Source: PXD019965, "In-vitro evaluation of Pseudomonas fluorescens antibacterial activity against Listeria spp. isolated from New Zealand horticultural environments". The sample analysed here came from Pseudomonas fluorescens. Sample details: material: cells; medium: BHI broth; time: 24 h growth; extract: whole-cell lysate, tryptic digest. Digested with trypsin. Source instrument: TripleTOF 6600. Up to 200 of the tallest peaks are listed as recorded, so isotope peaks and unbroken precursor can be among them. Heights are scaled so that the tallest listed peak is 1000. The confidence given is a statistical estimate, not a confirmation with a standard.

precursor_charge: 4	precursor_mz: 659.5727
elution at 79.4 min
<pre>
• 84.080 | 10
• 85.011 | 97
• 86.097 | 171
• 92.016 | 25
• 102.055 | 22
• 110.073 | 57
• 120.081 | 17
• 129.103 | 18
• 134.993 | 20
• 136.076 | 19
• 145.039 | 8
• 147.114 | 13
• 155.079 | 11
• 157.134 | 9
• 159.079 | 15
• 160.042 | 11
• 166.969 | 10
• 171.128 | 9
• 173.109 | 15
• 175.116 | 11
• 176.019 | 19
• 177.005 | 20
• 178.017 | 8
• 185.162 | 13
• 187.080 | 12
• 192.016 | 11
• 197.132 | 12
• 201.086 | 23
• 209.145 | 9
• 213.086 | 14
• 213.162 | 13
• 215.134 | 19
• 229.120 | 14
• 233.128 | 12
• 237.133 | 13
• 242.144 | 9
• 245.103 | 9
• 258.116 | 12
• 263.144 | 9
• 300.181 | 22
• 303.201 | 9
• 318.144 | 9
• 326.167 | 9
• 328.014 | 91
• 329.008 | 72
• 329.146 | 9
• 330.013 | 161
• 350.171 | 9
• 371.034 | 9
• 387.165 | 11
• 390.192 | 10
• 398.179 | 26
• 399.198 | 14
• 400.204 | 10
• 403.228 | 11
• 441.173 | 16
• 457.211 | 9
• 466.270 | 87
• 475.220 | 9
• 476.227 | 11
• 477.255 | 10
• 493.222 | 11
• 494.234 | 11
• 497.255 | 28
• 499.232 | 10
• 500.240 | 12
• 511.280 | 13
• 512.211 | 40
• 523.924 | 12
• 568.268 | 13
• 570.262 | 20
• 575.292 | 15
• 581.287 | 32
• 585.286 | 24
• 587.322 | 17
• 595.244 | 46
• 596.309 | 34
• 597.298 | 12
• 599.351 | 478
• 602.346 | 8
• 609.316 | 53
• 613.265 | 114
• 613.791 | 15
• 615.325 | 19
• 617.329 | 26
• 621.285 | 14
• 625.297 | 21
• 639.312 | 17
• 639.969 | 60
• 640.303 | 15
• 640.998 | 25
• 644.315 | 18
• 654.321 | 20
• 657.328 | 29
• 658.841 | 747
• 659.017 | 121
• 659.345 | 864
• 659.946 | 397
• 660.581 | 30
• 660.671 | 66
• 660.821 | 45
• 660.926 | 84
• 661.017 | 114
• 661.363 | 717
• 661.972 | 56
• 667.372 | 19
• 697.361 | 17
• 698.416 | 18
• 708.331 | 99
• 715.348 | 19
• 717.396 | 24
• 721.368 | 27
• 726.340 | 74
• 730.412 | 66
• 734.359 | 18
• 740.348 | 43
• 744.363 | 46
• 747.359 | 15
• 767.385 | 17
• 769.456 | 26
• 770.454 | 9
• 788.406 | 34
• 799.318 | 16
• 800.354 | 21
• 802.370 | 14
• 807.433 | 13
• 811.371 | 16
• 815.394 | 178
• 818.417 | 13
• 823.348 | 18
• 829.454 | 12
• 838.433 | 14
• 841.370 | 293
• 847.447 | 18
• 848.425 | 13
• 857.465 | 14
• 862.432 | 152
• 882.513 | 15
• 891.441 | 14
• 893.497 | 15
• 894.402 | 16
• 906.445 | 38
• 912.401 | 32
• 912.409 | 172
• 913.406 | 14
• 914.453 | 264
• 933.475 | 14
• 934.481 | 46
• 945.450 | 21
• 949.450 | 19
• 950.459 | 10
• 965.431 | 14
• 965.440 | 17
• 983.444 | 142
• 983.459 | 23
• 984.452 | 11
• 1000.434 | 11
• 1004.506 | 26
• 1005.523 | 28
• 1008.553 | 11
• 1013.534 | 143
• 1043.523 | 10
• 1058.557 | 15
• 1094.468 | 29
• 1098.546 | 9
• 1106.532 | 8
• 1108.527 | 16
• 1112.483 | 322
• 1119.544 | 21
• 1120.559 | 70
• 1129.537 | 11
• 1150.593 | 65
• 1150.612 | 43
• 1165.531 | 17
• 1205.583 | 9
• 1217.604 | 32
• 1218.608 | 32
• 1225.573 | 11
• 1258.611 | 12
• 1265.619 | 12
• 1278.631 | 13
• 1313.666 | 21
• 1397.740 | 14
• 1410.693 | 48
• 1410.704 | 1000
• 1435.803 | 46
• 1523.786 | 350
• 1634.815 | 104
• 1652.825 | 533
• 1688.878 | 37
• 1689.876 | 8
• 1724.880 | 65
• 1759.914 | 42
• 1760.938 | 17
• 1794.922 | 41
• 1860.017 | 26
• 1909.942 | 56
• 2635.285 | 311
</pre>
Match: TDSHATIDAAELPYHVVAYDYGVK
Match confidence: 0.99
Runners-up: none
Elemental formula: C119H175N29O39 | Mass error: +0.6 ppm | Protein: Carbamoyl phosphate synthase small chain (carA, A0A5E6MWP5) | Location: 179-202 | Protein's organism: Pseudomonas fluorescens | Measured neutral mass: 2634.262 Da | Order not shown by the fragments: T1-H4, G22-V23
Peak assignments:
| m/z | ion |
|---|---|
| 84.080 | imm(K-NH3) |
| 86.097 | imm(L/I) |
| 102.055 | imm(E) |
| 110.073 | imm(H) |
| 129.103 | y1-H2O |
| 136.076 | imm(Y) |
| 147.114 | y1 |
| 201.086 | int. AE |
| 229.120 | int. ID |
| 237.133 | int. HV |
| 303.201 | y3 |
| 399.198 | y7-H2O^2 |
| 441.173 | b4 |
| 466.270 | y4 |
| 497.255 | int. PYHV |
| 512.211 | b5 |
| 575.292 | y15^3 |
| 581.287 | y5 |
| 595.244 | b6-H2O |
| 613.265 | b6 |
| 657.328 | y11^2 |
| 708.331 | b7-H2O |
| 726.340 | b7 |
| 744.363 | y6 |
| 815.394 | y7 |
| 818.417 | y14-NH3^2 |
| 823.348 | b8-H2O |
| 841.370 | b8 |
| 862.432 | y15^2 |
| 894.402 | b9-H2O |
| 912.409 | b9 |
| 913.406 | b9 13C |
| 914.453 | y8 |
| 965.440 | b10-H2O |
| 983.444 | b10 |
| 984.452 | b10 13C |
| 1013.534 | y9 |
| 1094.468 | b11-H2O |
| 1112.483 | b11 |
| 1150.593 | y10 |
| 1225.573 | b12 |
| 1258.611 | y23-H2O^2 |
| 1313.666 | y11 |
| 1410.704 | y12 |
| 1523.786 | y13 |
| 1634.815 | y14-H2O |
| 1652.825 | y14 |
| 1794.922 | y16 |
| 1909.942 | y17 |
| 2635.285 | p |